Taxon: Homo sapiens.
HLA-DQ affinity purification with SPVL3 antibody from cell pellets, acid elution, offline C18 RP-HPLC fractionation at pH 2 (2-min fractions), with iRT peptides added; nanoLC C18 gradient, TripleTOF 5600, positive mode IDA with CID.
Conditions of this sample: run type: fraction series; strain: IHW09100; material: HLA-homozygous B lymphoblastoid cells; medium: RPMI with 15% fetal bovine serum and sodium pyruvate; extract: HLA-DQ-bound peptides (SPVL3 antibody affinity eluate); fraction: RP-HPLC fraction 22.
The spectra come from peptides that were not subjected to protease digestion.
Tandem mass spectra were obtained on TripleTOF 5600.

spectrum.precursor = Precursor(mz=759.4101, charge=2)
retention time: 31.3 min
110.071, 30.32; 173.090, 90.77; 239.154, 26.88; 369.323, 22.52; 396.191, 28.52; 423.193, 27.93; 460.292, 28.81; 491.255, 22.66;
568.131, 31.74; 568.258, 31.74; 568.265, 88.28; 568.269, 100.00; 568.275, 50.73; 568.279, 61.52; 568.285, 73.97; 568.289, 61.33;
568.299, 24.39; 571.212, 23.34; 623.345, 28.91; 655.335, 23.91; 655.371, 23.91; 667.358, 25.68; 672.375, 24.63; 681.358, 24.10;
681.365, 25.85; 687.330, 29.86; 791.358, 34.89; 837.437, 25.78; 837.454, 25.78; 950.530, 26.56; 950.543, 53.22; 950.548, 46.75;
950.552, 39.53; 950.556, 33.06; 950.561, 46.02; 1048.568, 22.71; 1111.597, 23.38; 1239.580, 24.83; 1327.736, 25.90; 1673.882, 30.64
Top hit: IVDYKAFIPGGPSPG
Chance of being right: 0.90
PTMs: none | Elemental formula: C72H108N16O20 | Precursor mass error: +8.6 ppm | Intensity explained: 23% | Cleavages seen: 4 of 14 | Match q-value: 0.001 | Source protein: Putative phospholipase B-like 2 (PLBD2, Q8NHP8) | Position in protein: 380-394 | Species: Homo sapiens | Neutral mass: 1516.806 Da | Residues whose order the peaks leave open: I1-Y4, K5-F7, P9-S13, P14-G15
Fragment ions:
173.09,y2
396.19,y5-H2O
460.29,int KAFI
491.26,b4
568.28,y7
672.38,b6-H2O
681.36,y8
837.45,b7
950.53,b8
1327.74,b13-H2O